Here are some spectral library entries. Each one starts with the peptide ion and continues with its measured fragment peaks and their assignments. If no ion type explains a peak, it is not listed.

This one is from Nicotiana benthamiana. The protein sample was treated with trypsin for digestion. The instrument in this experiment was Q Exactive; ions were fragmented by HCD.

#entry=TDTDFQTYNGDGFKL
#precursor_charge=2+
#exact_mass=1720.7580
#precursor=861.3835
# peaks
(189.087;37) a(2);
(217.081;100) b(2);
(260.197;41) y(2);
(318.129;21) b(3);
(415.146;22) b(4)-H2O;
(433.156;48) b(4);
(464.285;19) y(4);
(636.332;30) y(6);
(750.377;34) y(7);
(913.434;46) y(8);
(1014.489;88) y(9);
(1125.513;40) y(10)-NH3;
(1142.542;39) y(10);
(1289.611;30) y(11);
(1404.633;26) y(12)
P(correct): 0.99

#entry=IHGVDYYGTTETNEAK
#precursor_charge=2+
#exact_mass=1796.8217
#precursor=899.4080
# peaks
(195.087;17) int. HG;
(218.150;17) y(2);
(223.155;20) a(2);
(251.150;89) b(2);
(308.172;33) b(3);
(329.184;9) y(3)-H2O;
(407.241;14) b(4);
(409.185;17) int. HGVD;
(522.266;16) b(5);
(562.288;12) y(5);
(685.337;9) b(6);
(842.874;67) y(15)^2;
(848.398;24) b(7);
(890.415;17) p-H2O^2;
(893.423;14) y(8);
(950.438;40) y(9);
(1113.509;30) y(10);
(1276.572;21) y(11);
(1391.589;40) y(12);
(1490.682;13) y(13);
(1529.682;13) y(14)-H2O;
(1547.685;100) y(14);
(1580.678;11) b(14)
P(correct): 0.90

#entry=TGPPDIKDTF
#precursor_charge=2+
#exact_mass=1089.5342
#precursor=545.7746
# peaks
(155.081;14) int. GP;
(159.077;10) b(2);
(166.086;16) y(1);
(213.086;12) int. PD;
(228.133;10) a(3);
(242.187;5) int. IK;
(256.129;6) b(3);
(267.134;5) y(2);
(310.138;7) int. PPD;
(326.171;9) int. PDI;
(357.215;4) int. DIK;
(418.212;24) y(7)^2;
(454.269;10) int. PDIK;
(457.734;8) y(8)-H2O^2;
(466.739;100) y(8)^2;
(510.255;15) y(4);
(551.321;6) int. PPDIK;
(569.294;11) int. PDIKD;
(623.339;12) y(5);
(666.344;8) int. PPDIKD;
(670.339;17) int. PDIKDT;
(738.359;8) y(6);
(817.405;10) y(7)-H2O;
(835.418;73) y(7);
(932.470;14) y(8)
P(correct): 0.99